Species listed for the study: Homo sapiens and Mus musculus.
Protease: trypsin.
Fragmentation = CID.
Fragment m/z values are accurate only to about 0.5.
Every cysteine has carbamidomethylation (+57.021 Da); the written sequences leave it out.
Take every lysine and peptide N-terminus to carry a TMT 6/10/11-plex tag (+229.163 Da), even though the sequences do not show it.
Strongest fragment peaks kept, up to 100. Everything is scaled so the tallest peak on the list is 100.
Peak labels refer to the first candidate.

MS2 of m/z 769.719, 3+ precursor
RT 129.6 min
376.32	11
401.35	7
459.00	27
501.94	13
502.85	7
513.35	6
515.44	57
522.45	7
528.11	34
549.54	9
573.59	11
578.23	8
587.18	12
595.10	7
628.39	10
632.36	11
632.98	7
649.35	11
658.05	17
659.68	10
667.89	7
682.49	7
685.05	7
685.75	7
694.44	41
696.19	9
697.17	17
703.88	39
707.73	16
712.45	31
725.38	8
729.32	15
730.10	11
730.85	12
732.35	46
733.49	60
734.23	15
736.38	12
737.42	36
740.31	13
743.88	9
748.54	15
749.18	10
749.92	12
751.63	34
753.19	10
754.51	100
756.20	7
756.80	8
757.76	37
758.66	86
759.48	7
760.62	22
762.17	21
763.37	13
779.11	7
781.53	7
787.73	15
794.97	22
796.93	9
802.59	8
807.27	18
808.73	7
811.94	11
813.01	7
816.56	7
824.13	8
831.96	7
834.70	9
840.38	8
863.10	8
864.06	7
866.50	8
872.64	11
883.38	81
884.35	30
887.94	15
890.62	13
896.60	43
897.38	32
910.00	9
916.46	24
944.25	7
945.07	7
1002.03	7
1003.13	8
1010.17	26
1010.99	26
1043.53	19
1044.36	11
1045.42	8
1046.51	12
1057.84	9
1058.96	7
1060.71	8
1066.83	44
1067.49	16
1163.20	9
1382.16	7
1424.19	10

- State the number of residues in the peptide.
  It contains 19 residues.

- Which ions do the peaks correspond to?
  401.35 y3; 515.44 y4; 628.39 y5; 883.38 y8; 1043.53 y9; 522.45 y9++; 696.19 y12++; 890.62 y16++; 528.11 b3; 712.45 b5; 916.46 b7; 632.98 b10++; 811.94 b13++; 840.38 b14++; 896.60 b15++; 1066.83 b18++; 866.50 y8-NH3; 513.35 y9-H2O++; 694.44 b5-H2O; 703.88 b11-H2O++; 887.94 b15-H2O++; 884.35 y8 isotope; 1044.36 y9 isotope

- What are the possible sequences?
  SPNPSGFSCTCPTGINLLR, secure, 99%

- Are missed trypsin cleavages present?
  It has none.

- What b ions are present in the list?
  b3, b5, b7, b10, b13, b14, b15 and b18.